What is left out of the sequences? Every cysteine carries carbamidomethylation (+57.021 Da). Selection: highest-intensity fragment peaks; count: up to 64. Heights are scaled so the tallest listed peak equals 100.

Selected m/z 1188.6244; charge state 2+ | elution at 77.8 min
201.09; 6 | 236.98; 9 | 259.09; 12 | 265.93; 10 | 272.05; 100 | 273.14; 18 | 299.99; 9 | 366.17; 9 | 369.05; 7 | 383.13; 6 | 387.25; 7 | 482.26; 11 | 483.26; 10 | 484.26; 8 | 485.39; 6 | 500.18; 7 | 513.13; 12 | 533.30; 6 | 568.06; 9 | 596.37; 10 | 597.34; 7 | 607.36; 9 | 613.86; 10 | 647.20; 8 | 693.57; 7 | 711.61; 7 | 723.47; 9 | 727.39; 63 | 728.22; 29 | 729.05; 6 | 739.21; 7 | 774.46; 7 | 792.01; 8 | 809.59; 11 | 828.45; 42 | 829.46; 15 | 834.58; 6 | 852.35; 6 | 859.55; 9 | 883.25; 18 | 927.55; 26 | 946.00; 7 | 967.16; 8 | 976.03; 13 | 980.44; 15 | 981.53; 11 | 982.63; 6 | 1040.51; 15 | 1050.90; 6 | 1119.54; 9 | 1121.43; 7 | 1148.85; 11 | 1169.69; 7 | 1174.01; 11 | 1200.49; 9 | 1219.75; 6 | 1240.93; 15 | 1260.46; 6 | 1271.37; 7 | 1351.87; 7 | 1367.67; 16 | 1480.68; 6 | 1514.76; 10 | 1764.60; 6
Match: ALLGEEPVSIQAQIVTPENDPR
How sure: probable, 90%
Not ruled out: none
Modified residues: none
Chemical formula: C103H170N28O36
Calculated mass: 2375.2333 Da
Mass error: +0.4 ppm
Explained intensity: 43%
Bond coverage: 9 of 21
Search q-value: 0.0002
Precursor neutral mass: 2375.234 Da
Identified fragments: 272.05 = y2; 727.39 = y6; 828.45 = y7; 728.22 = y6 isotope; 927.55 = y8; 1367.67 = y12; 1040.51 = y9; 829.46 = y7 isotope; 809.59 = b8; 1119.54 = b11-H2O; 387.25 = y3; 1480.68 = y13

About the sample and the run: Sample from Methylorubrum extorquens PA1. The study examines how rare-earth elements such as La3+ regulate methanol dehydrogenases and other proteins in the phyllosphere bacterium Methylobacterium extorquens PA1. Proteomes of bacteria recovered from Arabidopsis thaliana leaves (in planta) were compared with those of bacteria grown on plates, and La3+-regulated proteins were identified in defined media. The sample: strain: PA1; material: bacterial cells; setting: in planta (Arabidopsis thaliana phyllosphere). Proteins were digested with trypsin. The measurements used Orbitrap Fusion as the mass spectrometer and HCD for fragmentation. MS2 resolution: low (0.5 m/z tolerance).